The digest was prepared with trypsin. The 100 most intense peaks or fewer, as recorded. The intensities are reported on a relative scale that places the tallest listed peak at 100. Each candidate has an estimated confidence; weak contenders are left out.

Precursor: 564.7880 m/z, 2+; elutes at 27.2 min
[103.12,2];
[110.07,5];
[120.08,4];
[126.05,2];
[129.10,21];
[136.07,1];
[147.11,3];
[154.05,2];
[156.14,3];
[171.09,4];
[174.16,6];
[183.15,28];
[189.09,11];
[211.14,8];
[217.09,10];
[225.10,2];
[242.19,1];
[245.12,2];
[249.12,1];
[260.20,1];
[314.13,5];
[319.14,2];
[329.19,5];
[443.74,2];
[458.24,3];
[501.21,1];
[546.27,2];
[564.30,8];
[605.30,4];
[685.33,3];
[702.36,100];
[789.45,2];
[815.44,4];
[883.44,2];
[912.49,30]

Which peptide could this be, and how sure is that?
SEPIPFEGPR (prob. 99%)

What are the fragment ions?
702.36  y6
912.49  y8
183.15  internal PI-CO
189.09  a2
211.14  internal PI
314.13  b3
329.19  y3
120.08  imm. F
605.30  y5
815.44  y7
685.33  y6-NH3
458.24  y4

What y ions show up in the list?
y3, y4, y5, y6, y7 and y8.

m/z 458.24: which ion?
At m/z 458.24: y4, corresponding to the last 4 residues (EGPR), charge 1+.